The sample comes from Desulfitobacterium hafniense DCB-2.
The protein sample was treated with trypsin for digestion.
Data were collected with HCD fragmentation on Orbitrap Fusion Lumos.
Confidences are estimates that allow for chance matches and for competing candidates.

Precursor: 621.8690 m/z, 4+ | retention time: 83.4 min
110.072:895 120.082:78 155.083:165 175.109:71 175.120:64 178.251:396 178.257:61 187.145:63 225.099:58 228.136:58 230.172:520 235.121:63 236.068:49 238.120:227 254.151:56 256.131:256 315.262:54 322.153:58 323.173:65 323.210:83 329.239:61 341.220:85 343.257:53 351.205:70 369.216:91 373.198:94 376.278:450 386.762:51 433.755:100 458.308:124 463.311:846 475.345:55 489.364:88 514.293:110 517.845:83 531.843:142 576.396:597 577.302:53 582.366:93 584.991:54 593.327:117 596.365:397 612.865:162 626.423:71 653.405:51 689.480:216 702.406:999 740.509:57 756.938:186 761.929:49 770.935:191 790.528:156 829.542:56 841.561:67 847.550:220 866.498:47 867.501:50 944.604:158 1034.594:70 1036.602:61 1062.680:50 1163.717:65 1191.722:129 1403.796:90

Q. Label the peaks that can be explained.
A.
Imm-H	110.072
Imm-F	120.082
internal-PG	155.083
whole tag	230.172
internal-HP	235.121
internal-PGT-H2O	238.120
internal-PGT	256.131
a_1	315.262
b_1	343.257
internal-PGTL	369.216
y_1	376.278
y_5-H2O^2+	386.762
b_4^2+	458.308
y_2	463.311
b_9^3+	514.293
b_5^2+	531.843
y_3	576.396
b_6^2+	596.365
y_4	689.480
b_8^2+	702.406
b_9-H2O^2+	761.929
b_9^2+	770.935
y_5	790.528
y_6-H2O	829.542
y_6	847.550
y_7	944.604
b_5	1062.680
b_6	1191.722
b_8	1403.796

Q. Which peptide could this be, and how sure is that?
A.
1. [+229.1629]-LK[+229.1629]NTFEPDHPGTLISK[+229.1629] - 0.99

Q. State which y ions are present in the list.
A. y1, y2, y3, y4, y5, y6 and y7.

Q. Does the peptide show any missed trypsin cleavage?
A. It contains 1, located after K2.